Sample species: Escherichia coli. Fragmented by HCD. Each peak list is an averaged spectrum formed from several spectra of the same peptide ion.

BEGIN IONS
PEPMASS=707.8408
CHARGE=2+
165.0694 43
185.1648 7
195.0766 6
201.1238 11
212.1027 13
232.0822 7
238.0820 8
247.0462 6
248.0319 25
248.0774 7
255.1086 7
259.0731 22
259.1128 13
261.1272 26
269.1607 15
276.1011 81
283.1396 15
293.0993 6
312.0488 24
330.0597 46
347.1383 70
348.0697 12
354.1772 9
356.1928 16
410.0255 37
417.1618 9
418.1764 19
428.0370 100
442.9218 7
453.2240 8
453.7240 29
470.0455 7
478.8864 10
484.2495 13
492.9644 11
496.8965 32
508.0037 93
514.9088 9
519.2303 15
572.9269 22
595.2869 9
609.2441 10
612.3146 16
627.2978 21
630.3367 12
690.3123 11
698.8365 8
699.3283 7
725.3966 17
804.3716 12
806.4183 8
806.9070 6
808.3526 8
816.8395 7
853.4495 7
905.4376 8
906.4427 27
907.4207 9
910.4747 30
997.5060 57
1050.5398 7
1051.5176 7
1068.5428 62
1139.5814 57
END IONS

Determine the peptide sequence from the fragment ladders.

Since the precursor at m/z 707.8408 has charge 2+, its neutral mass is 1413.667 Da.

y series | from C-terminus | start H2O + H+ (19.018):
y2 269.1607: +250.1429 = a gap that may be H + L/I (this step gives no order)
y3 356.1928: +87.0321 = S
y4 484.2495: +128.0567 = Q
y5 612.3146: +128.0651 = Q
y6 725.3966: +113.0820 = L/I
y7 853.4495: +128.0529 = Q
y8 910.4747: +57.0252 = G
y9 997.5060: +87.0313 = S
y10 1068.5428: +71.0368 = A
y11 1139.5814: +71.0386 = A
The gap from the last y ion to the whole peptide (MH+) is 275.09, which corresponds to a gap that may be M(+15.99) + Q (this step gives no order)

b series, read from the N-terminus, starting from a proton (1.007):
b2 276.1011: +275.0938 = a gap that may be M(+15.99) + Q (this step gives no order)
b3 347.1383: +71.0372 = A
b4 418.1764: +71.0381 = A

That gives (275.0938 Da)AASGQLQQS(250.1429 Da); these steps do not settle the rest. Each L may be isoleucine.

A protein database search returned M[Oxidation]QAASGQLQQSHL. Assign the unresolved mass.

- M[Oxidation]Q: calculated 275.094, observed 275.0938
- HL: calculated 250.143, observed 250.1429
Total: 1413.667 Da calculated, 1413.667 Da from the precursor.

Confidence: 99%
What each peak is:
| m/z | ion |
|---|---|
| 212.10 | b2-CH4SO |
| 259.07 | b2-NH3 |
| 269.16 | y2 |
| 276.10 | b2 |
| 283.14 | b3-CH4SO |
| 347.14 | b3 |
| 354.18 | b4-CH4SO |
| 356.19 | y3 |
| 418.18 | b4 |
| 484.25 | y4 |
| 595.29 | y5-NH3 |
| 612.31 | y5 |
| 698.84 | p-H2O++ |
| 699.33 | p-NH3++ |
| 725.40 | y6 |
| 853.45 | y7 |
| 910.47 | y8 |
| 997.51 | y9 |
| 1050.54 | y10-H2O |
| 1051.52 | y10-NH3 |
| 1068.54 | y10 |
| 1139.58 | y11 |